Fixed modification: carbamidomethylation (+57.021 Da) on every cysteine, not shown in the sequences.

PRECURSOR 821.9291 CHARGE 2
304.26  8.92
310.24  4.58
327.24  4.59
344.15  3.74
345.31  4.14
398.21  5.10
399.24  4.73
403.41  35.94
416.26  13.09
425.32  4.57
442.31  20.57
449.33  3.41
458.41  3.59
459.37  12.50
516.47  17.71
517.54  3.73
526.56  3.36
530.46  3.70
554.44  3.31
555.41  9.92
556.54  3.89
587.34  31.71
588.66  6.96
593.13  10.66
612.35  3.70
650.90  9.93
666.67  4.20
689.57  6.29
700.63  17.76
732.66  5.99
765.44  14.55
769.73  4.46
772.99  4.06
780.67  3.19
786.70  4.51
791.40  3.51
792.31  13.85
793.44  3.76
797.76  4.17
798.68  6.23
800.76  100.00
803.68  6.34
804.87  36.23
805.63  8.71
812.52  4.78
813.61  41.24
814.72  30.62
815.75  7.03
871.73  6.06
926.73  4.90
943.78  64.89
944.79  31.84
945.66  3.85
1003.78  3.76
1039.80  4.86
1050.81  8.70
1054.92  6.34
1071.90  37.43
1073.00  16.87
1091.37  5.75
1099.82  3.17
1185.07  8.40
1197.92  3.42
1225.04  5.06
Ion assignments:
  304.26 y(2) +ER
  403.41 y(3) +V
  516.47 y(4) +I
  587.34 y(5) +A
  814.72 y(7) +NI
  943.78 y(8) +E
  1071.90 y(9) +K
  1185.07 y(10) +L
  593.13 y(10)++
  344.15 b(3) +[Carbamyl]-AND
  459.37 b(4) +D
  797.76 y(7)-NH3
  327.24 b(3)-NH3
  442.31 b(4)-NH3
  554.44 b(5)-H2O
  555.41 b(5)-NH3
  812.52 b(7)-NH3
  1039.80 b(9)-NH3
  700.63 y(6) or b(6)
  517.54 y(4) M+1
  556.54 b(5)-NH3 M+1
  815.75 y(7) M+1
  944.79 y(8) M+1
  1073.00 y(9) M+1
Candidate sequences:
1. [Carbamyl]-ANDDLKENIAIVER [leaning, 70%]
Precursor neutral mass: 1641.844 Da

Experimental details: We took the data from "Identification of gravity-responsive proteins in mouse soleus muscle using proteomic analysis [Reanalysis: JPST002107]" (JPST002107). Organism of origin: Mus musculus. The peptides come from proteins digested with trypsin. Spectra were recorded on LTQ Orbitrap Elite using CID fragmentation. Fragment m/z values are accurate only to about 0.5.